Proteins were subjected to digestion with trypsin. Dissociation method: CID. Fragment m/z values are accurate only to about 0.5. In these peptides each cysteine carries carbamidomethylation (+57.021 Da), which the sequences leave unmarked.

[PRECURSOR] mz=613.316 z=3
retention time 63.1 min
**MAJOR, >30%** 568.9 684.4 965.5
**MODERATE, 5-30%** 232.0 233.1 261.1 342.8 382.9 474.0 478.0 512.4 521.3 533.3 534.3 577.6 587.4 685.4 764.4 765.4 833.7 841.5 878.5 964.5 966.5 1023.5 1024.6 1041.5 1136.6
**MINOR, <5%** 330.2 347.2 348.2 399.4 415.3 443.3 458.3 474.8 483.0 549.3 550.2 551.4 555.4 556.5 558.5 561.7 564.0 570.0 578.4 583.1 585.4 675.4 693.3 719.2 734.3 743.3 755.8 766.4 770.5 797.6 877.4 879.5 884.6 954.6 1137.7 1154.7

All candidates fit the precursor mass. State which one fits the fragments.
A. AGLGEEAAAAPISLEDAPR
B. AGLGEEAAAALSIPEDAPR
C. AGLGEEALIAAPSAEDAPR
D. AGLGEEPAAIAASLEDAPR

B, sequence AGLGEEAAAALSIPEDAPR. Match counts for b and y ions: 7 for A, 14 for B, 6 for C and 5 for D.

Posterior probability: 0.99
Assignments: 342.8 -> y6(2+); 458.3 -> y4; 478.0 -> b11(2+); 512.4 -> b12-18(2+); 521.3 -> b12(2+); 568.9 -> b13-18(2+); 587.4 -> y5; 684.4 -> y6; 685.4 -> y6 M+1; 797.6 -> y7; 841.5 -> b10; 884.6 -> y8; 954.6 -> b11; 1023.5 -> b12-18; 1024.6 -> b12-18 M+1; 1041.5 -> b12; 1136.6 -> b13-18; 1137.7 -> b13-18 M+1; 1154.7 -> b13